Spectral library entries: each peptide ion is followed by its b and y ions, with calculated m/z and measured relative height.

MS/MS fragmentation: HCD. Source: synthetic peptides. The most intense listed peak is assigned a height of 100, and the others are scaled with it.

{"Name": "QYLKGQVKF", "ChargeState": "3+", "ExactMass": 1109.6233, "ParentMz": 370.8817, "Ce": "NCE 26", "peak_mz": [410.258,353.716,473.279,578.330,166.086,294.181,393.250,491.790,706.425,590.330,521.308,289.668,292.129,819.509,261.158], "relInt": [100,94,64,53,48,28,22,20,16,12,5,4,2,2,2], "annotation": ["y7^2","y6^2","b8^2","y5","y1","y2","y3","y8^2","y6","b5","y4","y5^2","b2","y7","y4^2"]}

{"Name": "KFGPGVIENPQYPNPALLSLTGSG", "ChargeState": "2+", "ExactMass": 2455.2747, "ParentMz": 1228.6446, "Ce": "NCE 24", "peak_mz": [968.520,1119.102,1330.679,911.978,1126.610,942.504,1012.036,1191.129,521.257,1068.578,915.515,634.341,855.436,828.461,1147.613,1167.616,699.419,586.335,747.425,1514.785,1289.674,434.225,321.140,276.171,1541.775,771.391,1039.557,333.192], "relInt": [100,93,82,80,77,75,54,45,43,42,39,39,30,28,26,24,23,19,18,16,14,13,13,8,8,6,4,3], "annotation": ["b18^2","b21^2","b12","b17^2","y12","b9","b19^2","b23^2","y6","b20^2","y10","y7","b16^2","b8","b22^2","b11","b7","b6","y8","y15","y13","y5","y4","b2","b14","b14^2","b10","b3"]}

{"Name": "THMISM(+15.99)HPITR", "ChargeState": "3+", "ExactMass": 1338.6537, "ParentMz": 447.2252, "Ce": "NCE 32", "peak_mz": [486.303,239.114,243.655,370.154,623.362,389.251,312.185,276.167,175.119,429.219,857.430,551.281,485.761,483.238,570.270,717.306,385.703,770.398,427.686,970.514,619.810,854.365], "relInt": [100,44,28,18,13,13,11,10,8,8,7,6,6,5,4,3,2,1,1,1,1,1], "annotation": ["y4","b2","y4^2","b3","y5","y3","y5^2","y2","y1","y7^2","y7","y9^2","y8^2","b4","b5","b6","y6^2","y6","b7^2","y8","y10^2","b7"]}

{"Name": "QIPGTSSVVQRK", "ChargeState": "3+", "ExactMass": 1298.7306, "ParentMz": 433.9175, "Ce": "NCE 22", "peak_mz": [529.801,242.150,481.275,431.272,452.764,716.441,402.240,629.409,586.343,803.473,265.674,358.724,147.113,961.543,315.208,303.214,904.521,216.140,584.304,577.320,770.404], "relInt": [100,7,4,1,1,1,1,1,1,1,1,1,1,1,1,1,1,1,1,1,1], "annotation": ["y10^2","b2","y9^2","y3","y8^2","y6","y7^2","y5","y11^2","y7","y4^2","y6^2","y1","y9","y5^2","y2","y8","y3^2","b6","b11^2","b8"]}

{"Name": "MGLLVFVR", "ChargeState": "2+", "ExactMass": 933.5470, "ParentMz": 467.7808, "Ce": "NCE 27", "peak_mz": [520.324,633.408,803.514,302.153,421.256,189.069,746.492,415.237,175.119,274.187,514.306,373.750,317.208,661.374,260.666], "relInt": [100,96,93,59,47,43,25,9,8,5,3,3,2,1,1], "annotation": ["y4","y5","y7","b3","y3","b2","y6","b4","y1","y2","b5","y6^2","y5^2","b6","y4^2"]}

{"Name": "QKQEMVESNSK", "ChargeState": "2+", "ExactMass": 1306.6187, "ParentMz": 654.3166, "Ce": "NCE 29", "peak_mz": [1051.472,147.113,1161.521,923.414,645.302,257.161,794.371,590.287,526.240], "relInt": [100,67,64,61,51,25,19,15,15], "annotation": ["y9","y1","b10","y8","b5","b2","y7","y10^2","y9^2"]}

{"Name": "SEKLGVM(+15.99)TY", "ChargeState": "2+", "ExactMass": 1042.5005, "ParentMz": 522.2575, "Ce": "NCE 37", "peak_mz": [182.081,283.129,614.351,217.082,458.261,515.282,827.433,761.386,345.177,430.164,862.434,258.145], "relInt": [100,60,54,39,38,17,16,11,11,10,5,4], "annotation": ["y1","y2","b6","b2","b4","b5","y7","b7","b3","y3","b8","b5^2"]}

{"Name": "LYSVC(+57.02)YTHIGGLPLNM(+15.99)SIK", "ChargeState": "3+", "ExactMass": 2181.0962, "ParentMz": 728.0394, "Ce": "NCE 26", "peak_mz": [953.482,860.431,818.444,277.155,1035.013,1045.571,909.966,409.726,364.187,780.416,1158.655,648.361,698.884,626.295,988.550,1251.583,147.113,1024.456,1364.667,347.229,608.307], "relInt": [100,30,21,21,19,18,16,14,7,6,4,4,4,3,2,2,2,1,1,1,1], "annotation": ["y17^2","y15^2","y7","b2","y18^2","y10","y16^2","y7^2","b3","y14^2","y11","y12^2","y13^2","b11^2","y9","b11","y1","b8","b12","y3","y5"]}

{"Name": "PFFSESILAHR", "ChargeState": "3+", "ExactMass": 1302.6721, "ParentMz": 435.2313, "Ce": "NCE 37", "peak_mz": [496.299,383.215,175.119,245.128,312.178,696.415,392.197,912.490,609.383,479.229,248.653,825.458,608.271,192.111,695.304,1059.558,156.593], "relInt": [100,84,67,45,23,23,19,19,11,7,7,7,7,6,6,5,4], "annotation": ["y4","y3","y1","b2","y2","y6","b3","y8","y5","b4","y4^2","y7","b5","y3^2","b6","y9","y2^2"]}

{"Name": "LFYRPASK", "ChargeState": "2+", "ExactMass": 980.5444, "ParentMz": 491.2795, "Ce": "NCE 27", "peak_mz": [721.399,868.468,434.737,261.160,835.446,147.113,748.414,558.336,402.235,580.324,234.145,361.203,418.227,424.223,305.182,374.711], "relInt": [100,42,28,21,20,13,11,10,9,9,8,6,1,1,1,1], "annotation": ["y6","y7","y7^2","b2","b7","y1","b6","y5","y4","b4","y2","y6^2","b7^2","b3","y3","b6^2"]}

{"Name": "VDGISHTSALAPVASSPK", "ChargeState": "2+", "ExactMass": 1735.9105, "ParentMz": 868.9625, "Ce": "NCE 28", "peak_mz": [761.915,1027.578,1128.626,685.388,244.166,1052.537,676.862,633.346,710.347,756.425,609.299,981.500,940.546,1352.717,1265.685,489.267,331.198,272.124,418.230,797.379,624.833,819.428,1493.759,1248.658,385.208,733.404,1319.695,1406.727,575.299,472.240,147.113,660.351], "relInt": [100,88,80,74,69,64,58,52,51,50,38,34,33,25,22,21,21,19,16,15,14,14,10,9,8,6,5,5,5,5,5,2], "annotation": ["y16^2","y11","y12","y7","y2","b11","y14^2","y13^2","b7","y8","b6","b10","y10","y14","y13","y5","y3","b3","y4","b8","b13^2","y17^2","b16","b13","b4","y15^2","b14","b15","b12^2","b5","y1","b14^2"]}

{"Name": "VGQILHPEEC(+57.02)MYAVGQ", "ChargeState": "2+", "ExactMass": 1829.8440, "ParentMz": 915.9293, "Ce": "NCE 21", "peak_mz": [764.850,204.098,814.384,303.166,729.331,1528.692,147.076,374.203,1627.761,1457.655,842.895,648.383,1294.592,647.800,537.267,1684.782,285.156,1163.551,1183.476,1003.521,582.279,511.324,1320.535,874.478,668.307,398.240,828.338,1433.619,837.884,157.097,745.436,1546.703,957.380], "relInt": [100,41,37,30,26,22,19,17,14,13,11,8,7,6,6,5,4,2,2,2,2,2,2,1,1,1,1,1,1,1,1,1,1], "annotation": ["b13^2","y2","b14^2","y3","b12^2","b13","y1","y4","b14","b12","b15^2","b6","b11","b11^2","y5","b15","b3","b10","y10","b9","b10^2","b5","y11","b8","y6","b4","y7","y12","y14^2","b2","b7","y13","y8"]}